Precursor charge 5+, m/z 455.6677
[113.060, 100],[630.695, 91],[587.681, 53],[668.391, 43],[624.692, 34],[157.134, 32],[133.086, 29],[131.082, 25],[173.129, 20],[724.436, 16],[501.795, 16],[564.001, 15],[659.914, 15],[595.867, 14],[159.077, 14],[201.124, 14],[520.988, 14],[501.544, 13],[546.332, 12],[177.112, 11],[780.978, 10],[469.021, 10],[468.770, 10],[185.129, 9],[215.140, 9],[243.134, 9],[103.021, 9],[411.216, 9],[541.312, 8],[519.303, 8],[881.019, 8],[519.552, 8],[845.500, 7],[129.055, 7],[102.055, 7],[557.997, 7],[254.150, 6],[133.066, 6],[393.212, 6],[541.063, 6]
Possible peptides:
1. LSAIEAELEKVAHQLQALRR-[Amidated] (almost certain, 99%)
Modified residues: amidation on the C-terminus
Chemical formula: C99H172N32O29
Monoisotopic mass: 2273.2968 Da
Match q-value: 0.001
From protein: Chromogranin-A (CHGA, P10645)
Residues: 437-456
Species: Homo sapiens
Measured neutral mass: 2273.302 Da
Assignments: 102.055 -> imm E, 131.082 -> int(SA-CO), 157.134 -> int(AI-CO), 159.077 -> int(SA), 173.129 -> a2, 185.129 -> int(AI), 201.124 -> b2, 215.140 -> int(IE-CO), 243.134 -> int(IE), 254.150 -> b3-H2O, 520.988 -> y13^3, 546.332 -> y9^2, 564.001 -> y14^3, 587.681 -> y15^3, 595.867 -> y10^2, 630.695 -> y16^3, 659.914 -> y11^2, 668.391 -> y17^3, 724.436 -> y12^2, 780.978 -> y13^2, 845.500 -> y14^2, 881.019 -> y15^2

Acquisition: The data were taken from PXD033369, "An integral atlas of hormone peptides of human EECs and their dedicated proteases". Sample origin: Homo sapiens. Experimental condition: genotype: CPE knockout. Enzyme field: none; sample not digested. Instrument for these spectra: Orbitrap Exploris 480.